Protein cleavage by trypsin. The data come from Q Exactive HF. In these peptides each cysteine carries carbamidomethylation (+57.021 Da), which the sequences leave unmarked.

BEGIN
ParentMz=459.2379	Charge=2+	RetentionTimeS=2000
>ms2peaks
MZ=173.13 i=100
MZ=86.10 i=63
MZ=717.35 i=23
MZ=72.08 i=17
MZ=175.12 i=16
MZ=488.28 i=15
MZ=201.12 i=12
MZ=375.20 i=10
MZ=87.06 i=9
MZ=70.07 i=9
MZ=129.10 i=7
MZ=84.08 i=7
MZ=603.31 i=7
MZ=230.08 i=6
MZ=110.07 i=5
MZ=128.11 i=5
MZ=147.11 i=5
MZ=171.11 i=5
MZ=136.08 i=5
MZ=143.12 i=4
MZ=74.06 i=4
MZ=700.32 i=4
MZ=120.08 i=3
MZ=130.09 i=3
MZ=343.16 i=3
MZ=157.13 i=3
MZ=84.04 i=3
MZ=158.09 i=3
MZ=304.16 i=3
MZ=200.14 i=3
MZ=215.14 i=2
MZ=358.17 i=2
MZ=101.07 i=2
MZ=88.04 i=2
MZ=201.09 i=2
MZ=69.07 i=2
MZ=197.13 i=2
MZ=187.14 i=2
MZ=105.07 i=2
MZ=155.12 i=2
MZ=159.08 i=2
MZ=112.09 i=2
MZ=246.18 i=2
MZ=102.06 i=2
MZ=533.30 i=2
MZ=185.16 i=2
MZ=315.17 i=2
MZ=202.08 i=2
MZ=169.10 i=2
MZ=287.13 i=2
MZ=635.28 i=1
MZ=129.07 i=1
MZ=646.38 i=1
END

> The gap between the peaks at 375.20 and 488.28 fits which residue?
Taking the difference yields 113.08, in agreement with leucine or isoleucine (L/I), residue mass 113.08.

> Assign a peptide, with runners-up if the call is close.
SINDIAER
Chance of being right: 0.98

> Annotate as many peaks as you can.
84.04 [immonium E-H2O]; 86.10 [immonium L/I]; 87.06 [immonium N]; 88.04 [immonium D]; 102.06 [immonium E]; 112.09 [immonium R-NH3]; 158.09 [y1-NH3]; 173.13 [a2]; 175.12 [y1]; 201.09 [AE internal]; 201.12 [b2]; 202.08 [ND-CO internal]; 230.08 [ND internal]; 287.13 [y2-NH3]; 304.16 [y2]; 315.17 [b3]; 343.16 [IND internal]; 358.17 [y3-NH3]; 375.20 [y3]; 488.28 [y4]; 603.31 [y5]; 700.32 [y6-NH3]; 717.35 [y6]

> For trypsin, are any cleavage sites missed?
There are none.